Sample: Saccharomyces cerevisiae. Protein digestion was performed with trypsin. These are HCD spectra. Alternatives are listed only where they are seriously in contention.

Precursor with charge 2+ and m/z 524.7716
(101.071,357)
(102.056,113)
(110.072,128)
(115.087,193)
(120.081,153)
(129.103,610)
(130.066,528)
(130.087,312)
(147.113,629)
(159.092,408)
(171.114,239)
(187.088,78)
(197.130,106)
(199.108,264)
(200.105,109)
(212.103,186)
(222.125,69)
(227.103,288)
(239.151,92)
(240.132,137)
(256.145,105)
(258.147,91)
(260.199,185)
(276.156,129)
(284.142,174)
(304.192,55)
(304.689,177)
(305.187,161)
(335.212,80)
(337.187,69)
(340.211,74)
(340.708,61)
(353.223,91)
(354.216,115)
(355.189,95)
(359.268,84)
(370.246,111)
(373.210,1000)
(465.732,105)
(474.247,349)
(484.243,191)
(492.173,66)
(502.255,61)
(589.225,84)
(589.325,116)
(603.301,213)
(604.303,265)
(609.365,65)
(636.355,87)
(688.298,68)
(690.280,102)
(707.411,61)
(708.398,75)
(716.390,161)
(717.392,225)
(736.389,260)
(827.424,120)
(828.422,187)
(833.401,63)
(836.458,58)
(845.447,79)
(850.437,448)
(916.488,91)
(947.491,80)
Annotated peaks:
  147.113 y1
  260.199 y2
  359.268 y3
  589.325 y5
  736.389 y6
  850.437 y7
  947.491 y8
  474.247 y8(2+)
  199.108 b2
  690.280 b6
  129.103 y1-H2O
  130.087 y1-NH3
  833.401 y7-NH3
  465.732 y8-NH3(2+)
  171.114 a2
  492.173 NFDD internal
  589.225 PNFDD internal
  688.298 PNFDDV internal
  120.081 immonium F
Candidates, best first: {"TPNFDDVLK": "99%"}
Precursor error: +4.7 ppm | Bond coverage: 7 of 8 | Protein: Cytochrome b-c1 complex subunit Rieske, mitochondrial (RIP1, P08067) | Organism: Saccharomyces cerevisiae | Observed mass: 1047.529 Da
Another precursor seems to contribute: QKLPWAQLTEPEK (3+, m/z 523.29): y2 276.156, b3 370.246, y3 373.210, y4 502.255, y5 603.301, y6 716.390